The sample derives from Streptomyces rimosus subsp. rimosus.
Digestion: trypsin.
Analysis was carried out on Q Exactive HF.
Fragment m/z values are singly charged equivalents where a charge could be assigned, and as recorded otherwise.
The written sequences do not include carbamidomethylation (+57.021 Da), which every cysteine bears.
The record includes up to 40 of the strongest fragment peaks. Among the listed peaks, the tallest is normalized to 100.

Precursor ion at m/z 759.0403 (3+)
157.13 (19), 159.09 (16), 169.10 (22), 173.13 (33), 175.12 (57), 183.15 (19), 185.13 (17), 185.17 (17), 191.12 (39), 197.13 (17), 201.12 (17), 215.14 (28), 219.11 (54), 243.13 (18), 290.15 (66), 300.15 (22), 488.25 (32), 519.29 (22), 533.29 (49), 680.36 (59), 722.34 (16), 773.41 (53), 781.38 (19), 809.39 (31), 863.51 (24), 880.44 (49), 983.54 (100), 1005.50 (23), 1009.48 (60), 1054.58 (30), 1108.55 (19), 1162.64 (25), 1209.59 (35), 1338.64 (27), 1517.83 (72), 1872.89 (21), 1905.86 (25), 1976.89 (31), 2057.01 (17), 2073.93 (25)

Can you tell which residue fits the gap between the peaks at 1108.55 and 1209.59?
Measured gap 101.04 versus residue mass 101.05: a match to threonine (T).

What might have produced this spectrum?
AFAIAGYDKETVEAEFGGMLR
Assignment confidence: 99%

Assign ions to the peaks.
157.13 (int. AI-CO) | 173.13 (int. TV-CO) | 175.12 (y1) | 185.13 (int. AI) | 191.12 (a2) | 201.12 (int. TV) | 219.11 (b2) | 290.15 (b3) | 300.15 (int. VEA) | 533.29 (y5) | 680.36 (y6) | 880.44 (y8) | 1009.48 (y9) | 1108.55 (y10) | 1209.59 (y11) | 1338.64 (y12) | 1872.89 (y17) | 2057.01 (y19)

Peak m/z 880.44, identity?
The identity of the m/z 880.44 peak is y8: the last 8 residues (AEFGGMLR), charge 1+.

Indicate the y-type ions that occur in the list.
y1, y5, y6, y8, y9, y10, y11, y12, y17 and y19.

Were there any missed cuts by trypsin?
Number missed: 1, directly after K9.